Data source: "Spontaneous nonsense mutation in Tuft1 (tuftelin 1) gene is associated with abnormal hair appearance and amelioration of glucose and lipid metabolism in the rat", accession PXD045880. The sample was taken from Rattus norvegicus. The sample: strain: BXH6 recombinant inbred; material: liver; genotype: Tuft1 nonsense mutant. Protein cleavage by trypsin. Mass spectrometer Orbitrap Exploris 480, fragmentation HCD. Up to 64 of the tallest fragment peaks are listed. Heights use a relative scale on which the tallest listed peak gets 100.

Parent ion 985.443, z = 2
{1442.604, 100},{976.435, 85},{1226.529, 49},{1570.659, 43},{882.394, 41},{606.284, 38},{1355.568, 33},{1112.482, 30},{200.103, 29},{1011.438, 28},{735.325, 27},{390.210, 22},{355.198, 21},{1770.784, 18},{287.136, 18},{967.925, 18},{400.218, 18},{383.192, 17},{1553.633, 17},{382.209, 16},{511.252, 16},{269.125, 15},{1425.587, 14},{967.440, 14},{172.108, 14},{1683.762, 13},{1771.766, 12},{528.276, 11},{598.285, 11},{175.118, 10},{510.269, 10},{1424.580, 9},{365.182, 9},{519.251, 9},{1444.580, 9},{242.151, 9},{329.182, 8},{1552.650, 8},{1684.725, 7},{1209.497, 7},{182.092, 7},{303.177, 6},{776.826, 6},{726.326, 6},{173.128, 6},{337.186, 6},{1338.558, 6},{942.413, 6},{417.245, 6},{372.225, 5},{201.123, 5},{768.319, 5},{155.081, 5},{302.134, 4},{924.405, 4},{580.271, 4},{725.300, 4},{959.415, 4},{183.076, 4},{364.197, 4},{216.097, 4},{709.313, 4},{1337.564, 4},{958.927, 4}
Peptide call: QASLQSENTEFESESQR
Assignment confidence: 99%
Calculated monoisotopic mass: 1968.8661 Da; Share of listed intensity explained: 84%; Backbone bonds with an ion: 15 of 16; Organism: Rattus norvegicus; Order not shown by the fragments: Q1-A2
Ions assigned: 172.108 a2 | 173.128 internal SL-28 | 175.118 y1 | 182.092 b2-18 | 183.076 b2-17 | 200.103 b2 | 201.123 internal SL | 216.097 internal QS | 242.151 internal LQ | 269.125 b3-18 | 287.136 b3 | 303.177 y2 | 329.182 internal SLQ | 372.225 a4 | 382.209 b4-18 | 383.192 b4-17 | 390.210 y3 | 400.218 b4 | 510.269 b5-18 | 511.252 b5-17 | 519.251 y4 | 528.276 b5 | 598.285 b6-17 | 606.284 y5 | 735.325 y6 | 776.826 y13-18^2+ | 882.394 y7 | 942.413 b9-17 | 976.435 precursor-18^2+ | 1011.438 y8 | 1112.482 y9 | 1209.497 y10-17 | 1226.529 y10 | 1337.564 y11-18 | 1338.558 y11-18 iso1 | 1355.568 y11 | 1424.580 y12-18 | 1425.587 y12-17 | 1442.604 y12 | 1552.650 y13-18 | 1553.633 y13-17 | 1570.659 y13 | 1770.784 y15